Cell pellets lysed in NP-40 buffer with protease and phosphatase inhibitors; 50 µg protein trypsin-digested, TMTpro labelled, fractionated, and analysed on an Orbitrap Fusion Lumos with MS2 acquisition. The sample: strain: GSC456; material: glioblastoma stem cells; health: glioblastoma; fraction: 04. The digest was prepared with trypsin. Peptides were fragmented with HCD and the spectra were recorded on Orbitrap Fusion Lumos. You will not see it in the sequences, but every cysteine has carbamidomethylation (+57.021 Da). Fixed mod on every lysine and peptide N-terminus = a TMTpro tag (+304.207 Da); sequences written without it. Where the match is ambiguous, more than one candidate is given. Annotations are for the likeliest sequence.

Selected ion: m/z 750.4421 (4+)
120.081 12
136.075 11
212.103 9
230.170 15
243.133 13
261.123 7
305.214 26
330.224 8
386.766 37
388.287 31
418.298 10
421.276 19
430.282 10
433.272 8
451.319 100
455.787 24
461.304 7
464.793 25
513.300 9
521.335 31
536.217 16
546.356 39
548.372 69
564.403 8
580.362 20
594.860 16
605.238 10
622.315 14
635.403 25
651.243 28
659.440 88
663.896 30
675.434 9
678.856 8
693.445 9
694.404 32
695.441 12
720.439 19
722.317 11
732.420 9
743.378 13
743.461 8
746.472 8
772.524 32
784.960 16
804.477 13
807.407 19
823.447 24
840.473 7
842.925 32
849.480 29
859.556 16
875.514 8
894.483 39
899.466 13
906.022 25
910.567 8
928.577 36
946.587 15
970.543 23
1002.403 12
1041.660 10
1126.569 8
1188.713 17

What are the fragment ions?
451.319 is y1, 659.440 is b4, 546.356 is b3, 894.483 is y5, 928.577 is b7-18, 772.524 is b5, 694.404 is y3, 663.896 is y6^2+, 849.480 is y9^2+, 305.214 is whole tag, 906.022 is y10^2+, 823.447 is y4, 970.543 is y11^2+, 580.362 is y2, 720.439 is y7^2+, 1188.713 is b9, 859.556 is b6, 784.960 is y8^2+, 946.587 is b7, 804.477 is internal EELK, 243.133 is internal IE, 1041.660 is b8-18, 675.434 is internal ELK, 746.472 is internal ELKA, 433.272 is b2, 840.473 is y9-18^2+

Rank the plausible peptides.
GALLLSSIELEELKAENEK
P(correct): 0.99
Not ruled out: none

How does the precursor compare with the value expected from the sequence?
The error is -0.9 ppm relative to the theoretical m/z of 750.4428.

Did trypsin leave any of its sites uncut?
The number of missed sites is 1: after K14.

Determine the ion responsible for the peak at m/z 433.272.
The signal at m/z 433.272 corresponds to b2, namely the first 2 residues (GA), charge 1+.